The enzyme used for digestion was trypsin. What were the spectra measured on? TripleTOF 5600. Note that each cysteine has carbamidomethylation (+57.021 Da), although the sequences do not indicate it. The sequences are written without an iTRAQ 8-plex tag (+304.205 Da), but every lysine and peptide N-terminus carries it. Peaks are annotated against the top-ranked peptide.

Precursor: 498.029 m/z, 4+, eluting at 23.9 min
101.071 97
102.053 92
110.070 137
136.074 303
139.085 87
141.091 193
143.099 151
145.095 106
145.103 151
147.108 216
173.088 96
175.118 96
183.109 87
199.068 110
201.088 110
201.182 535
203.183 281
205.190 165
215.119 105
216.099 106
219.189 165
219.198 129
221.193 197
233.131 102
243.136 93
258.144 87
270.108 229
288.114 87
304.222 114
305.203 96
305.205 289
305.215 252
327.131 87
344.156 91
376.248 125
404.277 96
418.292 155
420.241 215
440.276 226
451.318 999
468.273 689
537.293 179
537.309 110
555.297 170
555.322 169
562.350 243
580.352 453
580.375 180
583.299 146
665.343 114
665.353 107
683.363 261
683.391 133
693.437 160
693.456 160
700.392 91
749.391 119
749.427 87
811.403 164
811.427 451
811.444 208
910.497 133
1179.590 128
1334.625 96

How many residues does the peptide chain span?
A total of 12 residues.

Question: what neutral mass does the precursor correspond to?
It comes to 1988.087 Da, via (m/z − 1.00728) × 4.

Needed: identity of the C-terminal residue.
Lysine, written K.

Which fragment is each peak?
451.32 [y1 +K], 580.35 [y2 +E], 693.44 [y3 +L], 440.28 [y5^2 +SV], 468.27 [b1 +Y], 555.30 [b2 +S], 683.36 [b3 +Q], 811.43 [b4 +Q], 910.50 [b5 +V], 562.35 [y2-H2O], 537.29 [b2-H2O], 665.35 [b3-H2O], 1179.59 [b8-H2O], 344.16 [internal-SQQ], 101.07 [immonium Q], 102.05 [immonium E], 136.07 [immonium Y]

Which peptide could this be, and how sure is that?
YSQQVAESVLEK
Confidence: high